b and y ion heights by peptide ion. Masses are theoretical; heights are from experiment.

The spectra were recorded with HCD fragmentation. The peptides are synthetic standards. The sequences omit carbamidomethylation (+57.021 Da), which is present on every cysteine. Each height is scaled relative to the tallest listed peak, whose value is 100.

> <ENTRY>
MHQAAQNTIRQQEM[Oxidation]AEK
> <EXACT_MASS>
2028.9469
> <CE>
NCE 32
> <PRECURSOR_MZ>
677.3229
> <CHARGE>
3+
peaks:
147.11 : 11 y1
269.11 : 100 b2
276.16 : 6 y2
347.19 : 7 y3
397.17 : 24 b3
468.20 : 5 b4
494.23 : 4 y4
539.24 : 3 b5
576.29 : 2 b10^2
746.36 : 4 y12^2
768.87 : 3 b13^2
781.88 : 12 y13^2
817.40 : 30 y14^2
877.91 : 2 b15^2
881.43 : 49 y15^2
949.96 : 2 y16^2
1249.62 : 3 y10
END

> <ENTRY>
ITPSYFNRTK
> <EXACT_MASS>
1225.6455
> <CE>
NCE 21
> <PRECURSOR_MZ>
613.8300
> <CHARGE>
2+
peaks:
147.11 : 1 y1
215.14 : 8 b2
248.16 : 1 y2
458.24 : 1 y7^2
506.76 : 100 y8^2
557.29 : 8 y9^2
562.29 : 1 b5
665.37 : 2 y5
828.44 : 2 y6
915.47 : 1 y7
1012.52 : 15 y8
1080.55 : 1 b9
END

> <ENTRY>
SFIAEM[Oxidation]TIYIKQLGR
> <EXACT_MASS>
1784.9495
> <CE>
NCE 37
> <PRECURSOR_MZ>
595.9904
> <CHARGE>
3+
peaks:
175.12 : 13 y1
232.14 : 10 y2
235.11 : 50 b2
345.22 : 10 y3
348.19 : 8 b3
439.27 : 10 y7^2
473.28 : 24 y4
495.81 : 3 y8^2
546.33 : 3 y9^2
601.38 : 45 y5
619.85 : 10 y10^2
684.37 : 7 y11^2
714.46 : 37 y6
719.89 : 17 y12^2
776.43 : 9 y13^2
877.53 : 100 y7
990.61 : 31 y8
1091.66 : 28 y9
END

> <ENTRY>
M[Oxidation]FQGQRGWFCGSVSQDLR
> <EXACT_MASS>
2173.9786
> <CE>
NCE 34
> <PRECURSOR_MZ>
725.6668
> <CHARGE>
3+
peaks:
175.12 : 49 y1
288.20 : 100 y2
295.11 : 9 b2
403.23 : 7 y3
423.17 : 9 b3
504.23 : 7 b8^2
577.76 : 6 b9^2
618.32 : 47 y5
717.39 : 17 y6
804.42 : 18 y7
848.40 : 11 y14^2
861.44 : 52 y8
876.92 : 49 y15^2
940.94 : 35 y16^2
1007.45 : 11 b8
1014.48 : 15 y17^2
1021.47 : 29 y9
1154.52 : 7 b9
1168.54 : 17 y10
END

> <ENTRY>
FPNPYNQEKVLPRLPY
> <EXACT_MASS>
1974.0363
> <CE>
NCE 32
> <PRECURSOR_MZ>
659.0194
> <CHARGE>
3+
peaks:
182.08 : 1 y1
245.13 : 21 b2
279.13 : 12 y2
323.19 : 3 y5^2
359.17 : 11 b3
379.73 : 1 y6^2
392.22 : 2 y3
456.22 : 1 b4
493.31 : 3 y8^2
548.32 : 2 y4
557.83 : 1 y9^2
559.77 : 1 b9^2
609.30 : 4 b10^2
619.29 : 2 b5
621.86 : 1 y10^2
645.37 : 72 y5
665.84 : 2 b11^2
678.89 : 10 y11^2
733.33 : 2 b6
758.46 : 32 y6
760.42 : 9 y12^2
792.42 : 1 b13^2
808.94 : 100 y13^2
848.96 : 1 b14^2
857.52 : 25 y7
861.39 : 2 b7
865.96 : 33 y14^2
914.49 : 8 y15^2
985.62 : 9 y8
990.43 : 4 b8
1114.66 : 3 y9
1118.53 : 1 b9
1242.72 : 2 y10
1356.76 : 2 y11
1519.83 : 1 y12
END

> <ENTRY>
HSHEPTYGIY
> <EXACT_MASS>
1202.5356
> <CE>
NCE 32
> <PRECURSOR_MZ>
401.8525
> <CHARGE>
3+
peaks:
182.08 : 100 y1
225.10 : 8 b2
246.10 : 8 b4^2
294.63 : 17 b5^2
295.17 : 2 y2
345.15 : 20 b6^2
362.16 : 7 b3
426.69 : 4 b7^2
455.20 : 25 b8^2
491.20 : 46 b4
511.74 : 1 b9^2
588.25 : 1 b5
689.30 : 8 b6
852.36 : 1 b7
909.38 : 24 b8
END

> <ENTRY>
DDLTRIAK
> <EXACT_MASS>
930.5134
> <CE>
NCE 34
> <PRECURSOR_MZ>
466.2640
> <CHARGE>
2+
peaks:
147.11 : 47 y1
218.15 : 23 y2
231.06 : 38 b2
294.70 : 2 y5^2
301.15 : 8 b5^2
331.23 : 5 y3
344.15 : 5 b3
351.24 : 60 y6^2
357.69 : 1 b6^2
393.21 : 1 b7^2
408.75 : 34 y7^2
445.19 : 3 b4
487.34 : 17 y4
588.38 : 100 y5
601.29 : 45 b5
701.47 : 54 y6
714.38 : 21 b6
785.42 : 33 b7
816.49 : 7 y7
END

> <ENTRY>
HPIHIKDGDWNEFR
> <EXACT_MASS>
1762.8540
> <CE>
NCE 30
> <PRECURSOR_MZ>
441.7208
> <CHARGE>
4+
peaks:
175.12 : 43 y1
226.12 : 2 y3^2
235.12 : 30 b2
243.13 : 17 b4^2
283.14 : 3 y4^2
299.68 : 1 b5^2
300.17 : 2 b8^3
322.19 : 100 y2
338.51 : 11 b9^3
348.20 : 29 b3
363.72 : 7 b6^2
400.54 : 8 b10^3
421.24 : 4 b7^2
427.21 : 3 y10^3
438.55 : 5 b11^3
449.75 : 19 b8^2
451.23 : 82 y3
472.89 : 1 y11^3
485.26 : 30 b4
507.26 : 38 b9^2
565.27 : 56 y4
598.35 : 10 b5
600.30 : 9 b10^2
640.31 : 2 y10^2
657.32 : 3 b11^2
708.84 : 1 y11^2
726.44 : 1 b6
751.35 : 4 y5
841.47 : 1 b7
898.49 : 1 b8
1013.52 : 1 b9
1038.43 : 1 y8
END

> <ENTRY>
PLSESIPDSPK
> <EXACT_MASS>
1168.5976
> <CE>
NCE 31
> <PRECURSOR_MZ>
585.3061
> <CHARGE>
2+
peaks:
147.11 : 9 y1
211.14 : 48 b2
244.17 : 9 y2
298.18 : 15 b3
331.20 : 12 y3
427.22 : 10 b4
514.25 : 7 b5
536.78 : 6 y10^2
543.28 : 46 y5
627.33 : 11 b6
656.36 : 8 y6
743.39 : 24 y7
839.41 : 5 b8
872.44 : 17 y8
959.47 : 100 y9
1072.55 : 19 y10
END

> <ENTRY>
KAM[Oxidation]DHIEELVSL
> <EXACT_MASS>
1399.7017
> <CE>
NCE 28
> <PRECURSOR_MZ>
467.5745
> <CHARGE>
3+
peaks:
110.07 : 1 imm(H)
132.10 : 42 y1
200.14 : 1 b2
219.13 : 67 y2
300.13 : 1 b5^2
318.20 : 1 y3
347.17 : 1 b3
356.68 : 2 b6^2
421.20 : 10 b7^2
485.72 : 100 b8^2
542.26 : 95 b9^2
591.79 : 20 b10^2
599.26 : 4 b5
635.31 : 9 b11^2
712.34 : 4 b6
841.39 : 2 b7
970.43 : 9 b8
1083.51 : 8 b9
END

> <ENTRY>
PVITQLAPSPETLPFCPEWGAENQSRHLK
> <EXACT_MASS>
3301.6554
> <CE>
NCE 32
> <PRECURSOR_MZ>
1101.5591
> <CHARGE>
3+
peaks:
147.11 : 2 y1
197.13 : 100 b2
260.20 : 3 y2
310.21 : 51 b3
397.26 : 8 y3
411.26 : 30 b4
539.32 : 47 b5
553.36 : 3 y4
570.30 : 3 y10^2
640.39 : 7 y5
652.40 : 42 b6
663.34 : 7 y11^2
723.44 : 32 b7
768.45 : 4 y6
776.39 : 13 y13^2
856.40 : 10 y14^2
882.49 : 12 y7
907.52 : 7 b9
978.46 : 35 y16^2
1011.53 : 8 y8
1035.00 : 8 y17^2
1082.57 : 4 y9
1085.53 : 6 y18^2
1139.59 : 16 y10
1198.58 : 21 y20^2
1242.09 : 7 y21^2
1290.62 : 48 y22^2
1325.67 : 14 y11
1326.14 : 19 y23^2
1382.68 : 5 y24^2
1551.77 : 24 y13
1553.77 : 8 y27^2
1955.92 : 19 y16
END

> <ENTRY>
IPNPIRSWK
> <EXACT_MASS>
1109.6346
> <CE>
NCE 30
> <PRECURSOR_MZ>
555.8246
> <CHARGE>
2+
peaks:
147.11 : 6 y1
211.14 : 6 b2
325.19 : 4 b3
333.19 : 1 y2
393.73 : 5 y6^2
450.76 : 12 y7^2
499.28 : 100 y8^2
576.33 : 1 y4
689.41 : 1 y5
786.46 : 36 y6
900.51 : 19 y7
964.54 : 1 b8
997.56 : 6 y8
END

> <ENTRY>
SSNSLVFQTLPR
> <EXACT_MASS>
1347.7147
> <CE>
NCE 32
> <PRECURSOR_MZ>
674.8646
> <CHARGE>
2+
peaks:
175.07 : 8 b2
175.12 : 13 y1
272.17 : 38 y2
289.11 : 9 b3
376.15 : 16 b4
381.22 : 1 y6^2
385.26 : 10 y3
486.30 : 18 y4
487.30 : 3 y8^2
489.23 : 7 b5
588.30 : 5 b6
614.36 : 25 y5
761.43 : 100 y6
860.50 : 100 y7
973.58 : 26 y8
1060.61 : 20 y9
1174.66 : 5 y10
END